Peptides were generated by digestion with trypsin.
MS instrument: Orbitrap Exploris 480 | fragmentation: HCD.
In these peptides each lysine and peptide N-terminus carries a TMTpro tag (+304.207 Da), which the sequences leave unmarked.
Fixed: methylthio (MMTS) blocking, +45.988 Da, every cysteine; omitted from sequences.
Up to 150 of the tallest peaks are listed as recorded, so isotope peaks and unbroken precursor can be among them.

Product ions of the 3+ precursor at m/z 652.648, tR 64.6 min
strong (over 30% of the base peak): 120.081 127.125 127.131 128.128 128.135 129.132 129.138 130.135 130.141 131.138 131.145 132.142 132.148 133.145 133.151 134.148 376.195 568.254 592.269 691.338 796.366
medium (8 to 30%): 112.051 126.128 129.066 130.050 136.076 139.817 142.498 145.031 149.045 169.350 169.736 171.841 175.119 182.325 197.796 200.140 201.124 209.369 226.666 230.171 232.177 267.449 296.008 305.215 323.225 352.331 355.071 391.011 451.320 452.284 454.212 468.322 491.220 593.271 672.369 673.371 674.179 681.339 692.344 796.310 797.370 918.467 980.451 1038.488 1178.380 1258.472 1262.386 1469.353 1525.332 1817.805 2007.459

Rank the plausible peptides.
  CNLDLENLVTDSNR, probability 99%

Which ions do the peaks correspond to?
175.119 → y1
376.195 → y3
491.220 → y4
592.269 → y5
691.338 → y6
918.467 → y8
454.212 → b1
568.254 → b2
681.339 → b3
796.366 → b4
1038.488 → b6
305.215 → intact tag
126.128 → tag reporter
127.125 → tag reporter
127.131 → tag reporter
128.128 → tag reporter
128.135 → tag reporter
129.132 → tag reporter
129.138 → tag reporter
130.135 → tag reporter
130.141 → tag reporter
131.138 → tag reporter
131.145 → tag reporter
132.142 → tag reporter
132.148 → tag reporter
133.145 → tag reporter
133.151 → tag reporter
134.148 → tag reporter
593.271 → y5 iso1
692.344 → y6 iso1
797.370 → b4 iso1